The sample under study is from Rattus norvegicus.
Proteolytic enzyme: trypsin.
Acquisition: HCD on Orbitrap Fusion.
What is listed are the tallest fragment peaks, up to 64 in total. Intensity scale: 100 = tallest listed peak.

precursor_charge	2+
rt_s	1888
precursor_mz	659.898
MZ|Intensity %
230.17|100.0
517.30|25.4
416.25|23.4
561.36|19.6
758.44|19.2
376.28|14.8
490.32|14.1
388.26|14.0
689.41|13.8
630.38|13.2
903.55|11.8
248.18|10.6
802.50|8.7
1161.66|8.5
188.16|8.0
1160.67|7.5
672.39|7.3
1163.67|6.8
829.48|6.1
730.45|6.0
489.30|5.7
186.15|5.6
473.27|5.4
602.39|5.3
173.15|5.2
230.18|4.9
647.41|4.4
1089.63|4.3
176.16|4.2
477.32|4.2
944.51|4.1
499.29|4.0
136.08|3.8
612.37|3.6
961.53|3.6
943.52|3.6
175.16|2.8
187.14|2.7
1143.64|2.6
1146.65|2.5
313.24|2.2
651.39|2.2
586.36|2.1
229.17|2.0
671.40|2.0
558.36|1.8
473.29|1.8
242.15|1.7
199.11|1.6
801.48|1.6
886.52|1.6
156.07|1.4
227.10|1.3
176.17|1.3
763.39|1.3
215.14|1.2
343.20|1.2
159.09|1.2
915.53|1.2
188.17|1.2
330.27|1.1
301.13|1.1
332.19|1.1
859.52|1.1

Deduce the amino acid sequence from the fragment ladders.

Precursor record: m/z 659.898 | charge 2+ | neutral mass 1317.781 Da.

y ions: C-terminus first, starting mass water plus a proton (19.018):
y1 376.28: +357.26 = K(+229.16)
y2 490.32: +114.04 = N
y3 561.36: +71.04 = A
y4 689.41: +128.05 = Q
y5 802.50: +113.09 = L/I
y6 903.55: +101.05 = T
Last y ion to MH+: 415.24 = W with the terminal +229.16

Start at 1.007 (a proton) and follow the b series from the N-terminus:
b1 416.25: +415.24 = W with the terminal +229.16
b2 517.30: +101.05 = T
b3 630.38: +113.08 = L/I
b4 758.44: +128.06 = Q
b5 829.48: +71.04 = A
b6 943.52: +114.04 = N
What is left from the last b ion to MH+ less water: 357.26 = K(+229.16)

Matched to (+229.16)-WTLQANK(+229.16), 1317.781 Da calc. These steps cannot tell L from I.

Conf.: 0.99
Peaks accounted for:
- y1, 376.28
- y2, 490.32
- y3, 561.36
- y4, 689.41
- y5, 802.50
- y6, 903.55
- b1, 416.25
- b2, 517.30
- b3, 630.38
- b4, 758.44
- b5, 829.48
- b6, 943.52
- y2-NH3, 473.29
- y4-H2O, 671.40
- y4-NH3, 672.39
- y6-NH3, 886.52
- b2-H2O, 499.29
- b3-H2O, 612.37
- a1, 388.26
- a2, 489.30
- a3, 602.39
- a4, 730.45
- a5, 801.48
- a6, 915.53
- p-NH3++, 651.39
- internal-TL-CO, 187.14
- internal-TL, 215.14
- internal-LQ, 242.15
- internal-TLQ, 343.20
- imm. W, 159.09
- tag ion, 230.17